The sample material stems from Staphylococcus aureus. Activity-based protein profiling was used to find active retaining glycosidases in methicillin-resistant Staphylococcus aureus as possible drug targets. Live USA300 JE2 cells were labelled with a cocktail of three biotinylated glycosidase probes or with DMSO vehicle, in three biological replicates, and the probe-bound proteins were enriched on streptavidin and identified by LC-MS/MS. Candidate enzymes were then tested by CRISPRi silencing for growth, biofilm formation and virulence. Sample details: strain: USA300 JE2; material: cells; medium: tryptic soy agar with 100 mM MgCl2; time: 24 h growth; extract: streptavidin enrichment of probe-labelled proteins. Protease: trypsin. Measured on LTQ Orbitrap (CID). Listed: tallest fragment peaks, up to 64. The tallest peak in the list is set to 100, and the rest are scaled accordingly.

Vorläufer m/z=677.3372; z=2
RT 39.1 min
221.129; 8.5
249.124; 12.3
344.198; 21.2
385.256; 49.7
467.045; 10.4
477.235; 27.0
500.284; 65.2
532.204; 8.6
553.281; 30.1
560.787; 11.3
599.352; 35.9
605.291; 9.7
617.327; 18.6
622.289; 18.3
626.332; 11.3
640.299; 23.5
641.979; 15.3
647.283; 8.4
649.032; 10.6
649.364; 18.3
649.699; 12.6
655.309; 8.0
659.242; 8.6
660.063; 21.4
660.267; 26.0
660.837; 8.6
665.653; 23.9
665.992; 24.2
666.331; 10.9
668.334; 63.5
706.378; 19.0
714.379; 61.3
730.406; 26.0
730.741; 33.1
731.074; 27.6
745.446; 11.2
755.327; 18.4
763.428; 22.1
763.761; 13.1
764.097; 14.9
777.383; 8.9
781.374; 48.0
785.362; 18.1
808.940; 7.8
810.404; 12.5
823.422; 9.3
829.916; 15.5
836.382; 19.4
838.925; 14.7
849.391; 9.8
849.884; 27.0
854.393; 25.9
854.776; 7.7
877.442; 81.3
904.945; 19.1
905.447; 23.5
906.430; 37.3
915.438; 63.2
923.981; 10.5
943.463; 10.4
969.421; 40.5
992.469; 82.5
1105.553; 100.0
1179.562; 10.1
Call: FTLDYDVDPIR, high, 99%
Formula: C62H92N14O20 | Mass error: -1.0 ppm | Matched intensity: 51% | Bond coverage: 8 of 10 | Species: Staphylococcus aureus
Peak assignments:
221.129; 8.5 [a2]
249.124; 12.3 [b2]
344.198; 21.2 [b3-H2O]
385.256; 49.7 [y3]
467.045; 10.4 [n/a]
477.235; 27.0 [b4]
500.284; 65.2 [y4]
532.204; 8.6 [n/a]
553.281; 30.1 [y9^2+]
560.787; 11.3 [n/a]
599.352; 35.9 [y5]
605.291; 9.7 [n/a]
617.327; 18.6 [n/a]
622.289; 18.3 [b5-H2O]
626.332; 11.3 [n/a]
640.299; 23.5 [b5]
641.979; 15.3 [n/a]
647.283; 8.4 [n/a]
649.032; 10.6 [n/a]
649.364; 18.3 [n/a]
649.699; 12.6 [n/a]
655.309; 8.0 [n/a]
659.242; 8.6 [n/a]
660.063; 21.4 [n/a]
660.267; 26.0 [n/a]
660.837; 8.6 [n/a]
665.653; 23.9 [n/a]
665.992; 24.2 [n/a]
666.331; 10.9 [n/a]
668.334; 63.5 [precursor-H2O^2+]
706.378; 19.0 [n/a]
714.379; 61.3 [y6]
730.406; 26.0 [n/a]
730.741; 33.1 [n/a]
731.074; 27.6 [n/a]
745.446; 11.2 [n/a]
755.327; 18.4 [b6]
763.428; 22.1 [n/a]
763.761; 13.1 [n/a]
764.097; 14.9 [n/a]
777.383; 8.9 [n/a]
781.374; 48.0 [n/a]
785.362; 18.1 [n/a]
808.940; 7.8 [n/a]
810.404; 12.5 [n/a]
823.422; 9.3 [n/a]
829.916; 15.5 [n/a]
836.382; 19.4 [b7-H2O]
838.925; 14.7 [n/a]
849.391; 9.8 [n/a]
849.884; 27.0 [n/a]
854.393; 25.9 [b7]
854.776; 7.7 [n/a]
877.442; 81.3 [y7]
904.945; 19.1 [n/a]
905.447; 23.5 [n/a]
906.430; 37.3 [n/a]
915.438; 63.2 [n/a]
923.981; 10.5 [n/a]
943.463; 10.4 [n/a]
969.421; 40.5 [b8]
992.469; 82.5 [y8]
1105.553; 100.0 [y9]
1179.562; 10.1 [b10]